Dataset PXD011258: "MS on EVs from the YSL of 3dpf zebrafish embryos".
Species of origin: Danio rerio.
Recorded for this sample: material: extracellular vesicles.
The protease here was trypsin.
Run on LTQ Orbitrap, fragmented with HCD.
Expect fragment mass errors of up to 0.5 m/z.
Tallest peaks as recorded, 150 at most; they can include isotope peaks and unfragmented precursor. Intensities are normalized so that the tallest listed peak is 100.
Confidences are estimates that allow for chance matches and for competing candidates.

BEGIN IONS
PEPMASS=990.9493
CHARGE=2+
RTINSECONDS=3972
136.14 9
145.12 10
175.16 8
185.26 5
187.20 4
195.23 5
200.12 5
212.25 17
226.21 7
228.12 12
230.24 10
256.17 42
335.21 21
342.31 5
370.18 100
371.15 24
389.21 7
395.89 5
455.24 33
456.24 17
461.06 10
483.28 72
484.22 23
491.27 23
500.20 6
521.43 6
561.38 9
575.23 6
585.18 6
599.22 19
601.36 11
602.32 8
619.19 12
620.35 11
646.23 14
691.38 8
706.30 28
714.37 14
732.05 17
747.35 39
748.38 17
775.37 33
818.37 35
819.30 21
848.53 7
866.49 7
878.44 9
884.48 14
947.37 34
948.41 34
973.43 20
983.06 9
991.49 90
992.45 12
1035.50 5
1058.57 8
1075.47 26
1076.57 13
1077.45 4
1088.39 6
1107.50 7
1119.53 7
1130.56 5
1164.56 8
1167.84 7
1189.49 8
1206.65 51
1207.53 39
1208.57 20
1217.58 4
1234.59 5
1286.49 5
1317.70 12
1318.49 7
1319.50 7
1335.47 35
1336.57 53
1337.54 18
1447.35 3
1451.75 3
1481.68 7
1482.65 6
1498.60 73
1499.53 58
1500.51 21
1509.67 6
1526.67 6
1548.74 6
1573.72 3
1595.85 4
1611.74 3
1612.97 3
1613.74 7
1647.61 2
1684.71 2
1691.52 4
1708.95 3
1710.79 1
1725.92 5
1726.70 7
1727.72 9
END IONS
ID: (+26)-TQNIYEMQEAGAQGVC(cam)R (90%)
Mods: an acetaldehyde adduct on the N-terminus and carbamidomethylation on C16; Calculated monoisotopic mass: 1979.8829 Da; Matched intensity: 57%; Backbone bonds with an ion: 13 of 16; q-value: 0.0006; Residues the ladder does not order: T1-Q2, G11-A12, G14-V15
Peak annotations: 136.14 = imm Y | 175.16 = y1 | 228.12 = a2 | 256.17 = b2 | 335.21 = y2 | 342.31 = a3 | 370.18 = b3 | 371.15 = b3 isotope | 455.24 = a4 | 483.28 = b4 | 484.22 = b4 isotope | 491.27 = y4 | 601.36 = y5-H2O | 619.19 = y5 | 646.23 = b5 | 747.35 = y7 | 748.38 = y7 isotope | 775.37 = b6 | 818.37 = y8 | 819.30 = y8 isotope | 878.44 = a7 | 947.37 = y9 | 1058.57 = y10-NH3 | 1075.47 = y10 | 1076.57 = y10 isotope | 1189.49 = y11-NH3 | 1206.65 = y11 | 1207.53 = y11 isotope | 1217.58 = b10-NH3 | 1234.59 = b10 | 1335.47 = y12 | 1481.68 = y13-NH3 | 1482.65 = y13-NH3 isotope | 1498.60 = y13 | 1499.53 = y13 isotope | 1611.74 = y14 | 1725.92 = y15